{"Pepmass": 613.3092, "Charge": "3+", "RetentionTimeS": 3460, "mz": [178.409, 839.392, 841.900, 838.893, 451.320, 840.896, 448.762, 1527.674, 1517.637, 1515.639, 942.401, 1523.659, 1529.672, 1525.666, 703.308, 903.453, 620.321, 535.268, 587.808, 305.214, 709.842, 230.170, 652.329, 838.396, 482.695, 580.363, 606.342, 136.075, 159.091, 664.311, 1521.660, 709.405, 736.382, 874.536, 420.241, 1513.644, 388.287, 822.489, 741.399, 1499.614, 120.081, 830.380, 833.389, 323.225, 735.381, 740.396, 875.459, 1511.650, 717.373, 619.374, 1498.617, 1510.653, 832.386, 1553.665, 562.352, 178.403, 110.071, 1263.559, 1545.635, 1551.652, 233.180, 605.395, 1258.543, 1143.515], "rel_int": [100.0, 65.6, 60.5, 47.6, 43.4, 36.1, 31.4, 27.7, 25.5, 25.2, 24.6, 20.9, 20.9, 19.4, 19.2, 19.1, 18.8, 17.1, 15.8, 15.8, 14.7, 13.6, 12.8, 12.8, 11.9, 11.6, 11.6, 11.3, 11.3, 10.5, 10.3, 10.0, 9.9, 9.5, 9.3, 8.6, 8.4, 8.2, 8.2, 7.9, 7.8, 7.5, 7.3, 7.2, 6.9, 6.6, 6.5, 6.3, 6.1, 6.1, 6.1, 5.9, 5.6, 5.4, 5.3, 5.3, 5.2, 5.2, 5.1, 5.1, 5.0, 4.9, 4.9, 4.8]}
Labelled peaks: 120.081: imm(F), 136.075: imm(Y), 305.214: tag ion, 420.241: b_1, 451.320: y_1, 535.268: b_2, 587.808: y_6²⁺, 652.329: y_7²⁺, 664.311: b_3, 709.842: y_8²⁺, 874.536: y_4
Peptide call: [TMTpro]-DDEYDYLFK[TMTpro] and a sodium ion in place of a proton (+21.982 Da), position not fixed by the fragments
Estimated confidence: strong, 90%
Precursor neutral mass: 1836.906 Da

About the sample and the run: Origin (species): Homo sapiens. Recorded for this sample: strain: HCT116; material: cell lysate; extract: soluble fraction after 48-58 °C heat gradient; multiplexed treatments: water control, O-acetyl-ADP-ribose, ADP-ribose, nicotinamide, NAD, AMP (1 mM each). Cleavage enzyme: trypsin. Peptides were fragmented with HCD and the spectra were recorded on Orbitrap Fusion Lumos.